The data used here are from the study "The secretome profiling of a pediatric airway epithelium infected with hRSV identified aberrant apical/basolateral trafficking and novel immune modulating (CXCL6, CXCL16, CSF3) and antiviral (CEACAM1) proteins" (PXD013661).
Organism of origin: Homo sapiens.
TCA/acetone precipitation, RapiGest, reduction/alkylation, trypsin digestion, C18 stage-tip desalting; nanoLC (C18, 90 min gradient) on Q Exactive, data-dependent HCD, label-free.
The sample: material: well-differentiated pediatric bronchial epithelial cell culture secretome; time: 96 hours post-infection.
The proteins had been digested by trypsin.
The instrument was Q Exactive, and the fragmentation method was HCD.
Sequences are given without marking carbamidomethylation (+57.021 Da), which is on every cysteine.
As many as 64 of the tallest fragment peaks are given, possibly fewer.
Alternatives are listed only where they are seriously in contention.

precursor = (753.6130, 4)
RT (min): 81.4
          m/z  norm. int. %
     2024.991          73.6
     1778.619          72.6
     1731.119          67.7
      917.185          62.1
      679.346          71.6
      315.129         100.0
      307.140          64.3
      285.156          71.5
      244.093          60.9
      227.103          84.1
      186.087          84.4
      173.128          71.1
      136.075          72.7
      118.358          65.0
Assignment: AENYPEVSIDQVGQVLTCSLETGLTCK 60%
Observed mass: 3010.423 Da
Labelled peaks: 136.075 -> immonium Y, 285.156 -> internal QVG, 307.140 -> y2, 315.129 -> b3, 679.346 -> y6